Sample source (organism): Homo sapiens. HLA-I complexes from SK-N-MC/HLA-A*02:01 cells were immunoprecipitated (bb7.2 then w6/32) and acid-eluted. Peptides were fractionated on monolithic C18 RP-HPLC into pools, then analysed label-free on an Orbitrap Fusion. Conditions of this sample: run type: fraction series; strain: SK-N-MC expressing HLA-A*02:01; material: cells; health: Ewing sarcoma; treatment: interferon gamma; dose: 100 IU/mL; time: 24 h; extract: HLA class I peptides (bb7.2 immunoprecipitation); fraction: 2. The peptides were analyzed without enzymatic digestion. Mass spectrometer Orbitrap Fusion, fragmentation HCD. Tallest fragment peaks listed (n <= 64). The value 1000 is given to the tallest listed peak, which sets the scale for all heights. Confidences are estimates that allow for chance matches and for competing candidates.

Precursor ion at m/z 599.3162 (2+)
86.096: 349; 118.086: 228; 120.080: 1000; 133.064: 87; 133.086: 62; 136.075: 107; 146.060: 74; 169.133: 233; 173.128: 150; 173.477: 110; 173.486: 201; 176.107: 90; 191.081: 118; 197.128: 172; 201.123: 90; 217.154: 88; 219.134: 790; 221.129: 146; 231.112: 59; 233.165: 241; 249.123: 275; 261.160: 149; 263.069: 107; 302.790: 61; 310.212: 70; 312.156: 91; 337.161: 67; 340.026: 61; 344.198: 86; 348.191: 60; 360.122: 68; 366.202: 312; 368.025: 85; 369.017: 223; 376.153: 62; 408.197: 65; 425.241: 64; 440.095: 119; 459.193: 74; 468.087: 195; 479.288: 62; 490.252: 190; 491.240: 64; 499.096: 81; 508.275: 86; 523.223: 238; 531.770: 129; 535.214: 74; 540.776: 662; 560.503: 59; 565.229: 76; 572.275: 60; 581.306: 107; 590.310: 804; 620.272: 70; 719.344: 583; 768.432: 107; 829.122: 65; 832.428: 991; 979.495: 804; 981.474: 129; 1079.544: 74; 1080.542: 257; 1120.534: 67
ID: FLM[Oxidation]DPVIFTV
Confidence in the match: very strong
Mods: oxidation on M3; Chemical formula: C58H88N10O15S; Error: +2.3 ppm; Bonds covered: 8 of 9; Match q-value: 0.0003; Protein's organism: Homo sapiens
Ion assignments: 86.10 is immonium L/I | 118.09 is y1 | 120.08 is immonium F | 169.13 is internal-PV-CO | 197.13 is internal-PV | 201.12 is y2-H2O | 219.13 is y2 | 221.13 is internal-FT-CO | 231.11 is internal-FT-H2O | 233.17 is a2 | 249.12 is internal-FT | 261.16 is b2 | 263.07 is internal-M[Oxidation]D | 310.21 is internal-PVI | 312.16 is internal-DPV | 344.20 is b3-CH4SO | 348.19 is y3-H2O | 360.12 is internal-M[Oxidation]DP | 366.20 is y3 | 376.15 is internal-LM[Oxidation]D | 408.20 is b3 | 425.24 is internal-DPVI | 459.19 is internal-M[Oxidation]DPV | 479.29 is y4 | 523.22 is b4 | 590.31 is precursor-H2O++ | 620.27 is b5 | 719.34 is b6 | 768.43 is b7-CH4SO | 832.43 is b7 | 979.50 is b8 | 1080.54 is b9